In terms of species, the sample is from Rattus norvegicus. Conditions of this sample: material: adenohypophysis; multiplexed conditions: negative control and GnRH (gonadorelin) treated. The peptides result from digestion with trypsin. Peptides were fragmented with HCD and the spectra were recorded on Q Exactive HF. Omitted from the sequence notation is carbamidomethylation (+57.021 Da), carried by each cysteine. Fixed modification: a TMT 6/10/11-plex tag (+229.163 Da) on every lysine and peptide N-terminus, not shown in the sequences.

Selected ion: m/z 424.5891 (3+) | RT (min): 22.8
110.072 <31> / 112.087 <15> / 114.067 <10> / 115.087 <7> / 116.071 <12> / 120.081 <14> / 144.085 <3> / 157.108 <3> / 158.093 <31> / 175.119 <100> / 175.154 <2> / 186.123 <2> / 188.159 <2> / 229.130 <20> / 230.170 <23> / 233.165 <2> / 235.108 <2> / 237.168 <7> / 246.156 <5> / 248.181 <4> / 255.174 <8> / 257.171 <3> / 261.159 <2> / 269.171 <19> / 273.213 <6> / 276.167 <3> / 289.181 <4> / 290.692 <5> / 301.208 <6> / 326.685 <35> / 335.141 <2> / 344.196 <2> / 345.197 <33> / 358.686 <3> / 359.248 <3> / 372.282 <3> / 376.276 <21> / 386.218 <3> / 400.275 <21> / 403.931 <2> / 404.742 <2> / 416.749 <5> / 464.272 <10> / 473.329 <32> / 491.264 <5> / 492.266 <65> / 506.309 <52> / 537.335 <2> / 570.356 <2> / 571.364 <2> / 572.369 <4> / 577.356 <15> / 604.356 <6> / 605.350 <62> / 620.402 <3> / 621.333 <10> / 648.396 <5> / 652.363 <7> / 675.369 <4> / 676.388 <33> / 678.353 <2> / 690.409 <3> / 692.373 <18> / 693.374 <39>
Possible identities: {"AVHDFPK": "99%"}
Chemical formula: C54[13C]8H96N12[15N]2O14 | Error: +1.2 ppm | Intensity explained: 27% | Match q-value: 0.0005 | Taxon: Rattus norvegicus
Peak identities: b4++ (326.685), y2 (473.329), immonium H (110.072), cleaved tag (230.170), y1 (376.276), b2 (400.275), b3++ (269.171), immonium F (120.081), y2++ (237.168), b4 (652.363), a1 (273.213), b1 (301.208), a2 (372.282), y1-NH3 (359.248), y3 (620.402), b3 (537.335)